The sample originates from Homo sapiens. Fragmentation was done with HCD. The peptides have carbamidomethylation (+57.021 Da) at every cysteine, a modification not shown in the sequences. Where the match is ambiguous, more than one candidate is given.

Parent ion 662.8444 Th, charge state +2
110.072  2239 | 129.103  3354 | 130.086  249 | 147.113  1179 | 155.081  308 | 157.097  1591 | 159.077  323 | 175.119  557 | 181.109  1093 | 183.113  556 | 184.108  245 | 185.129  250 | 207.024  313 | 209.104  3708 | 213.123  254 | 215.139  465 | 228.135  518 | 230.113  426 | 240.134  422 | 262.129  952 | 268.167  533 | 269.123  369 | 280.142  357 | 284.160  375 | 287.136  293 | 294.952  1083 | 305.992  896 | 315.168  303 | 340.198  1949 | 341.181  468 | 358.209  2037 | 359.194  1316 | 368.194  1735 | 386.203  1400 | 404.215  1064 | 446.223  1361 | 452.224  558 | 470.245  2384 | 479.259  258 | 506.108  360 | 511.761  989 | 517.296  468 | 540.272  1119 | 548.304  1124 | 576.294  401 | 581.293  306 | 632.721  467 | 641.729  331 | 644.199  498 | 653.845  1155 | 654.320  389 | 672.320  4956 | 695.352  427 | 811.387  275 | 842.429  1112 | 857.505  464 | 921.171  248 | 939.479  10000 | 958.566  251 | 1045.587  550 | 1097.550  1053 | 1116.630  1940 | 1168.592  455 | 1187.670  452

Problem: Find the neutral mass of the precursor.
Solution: Result 1323.674 Da; calc: (m/z − 1.00728) × 2.

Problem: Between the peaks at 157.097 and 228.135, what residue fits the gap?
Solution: It works out to 71.038, which fits alanine (A) (residue mass 71.037).

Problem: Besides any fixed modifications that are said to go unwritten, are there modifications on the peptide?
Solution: No modifications to list.

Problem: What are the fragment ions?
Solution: a2 = 129.103; y1-17 = 130.086; y1 = 147.113; int(PG) = 155.081; b2 = 157.097; int(GT) = 159.077; b3 = 228.135; int(AGT) = 230.113; int(PGL) = 268.167; y3-18 = 341.181; a5 = 358.209; y3 = 359.194; b5-18 = 368.194; b5 = 386.203; y4 = 446.223; y9^2 = 470.245; y10-18^2 = 511.761; b7 = 540.272; int(PGLPES) = 581.293; precursor-18^2 = 653.845; precursor-17^2 = 654.320; y6 = 672.320; y8 = 842.429; y9 = 939.479; y11 = 1097.550; y12 = 1168.592

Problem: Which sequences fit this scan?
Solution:
1) GVAGTPGLPESPDK | 99%

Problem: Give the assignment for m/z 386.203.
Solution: Identity of m/z 386.203: b5 - the first 5 residues (GVAGT), charge 1+.

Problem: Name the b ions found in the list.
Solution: b2, b3, b5 and b7.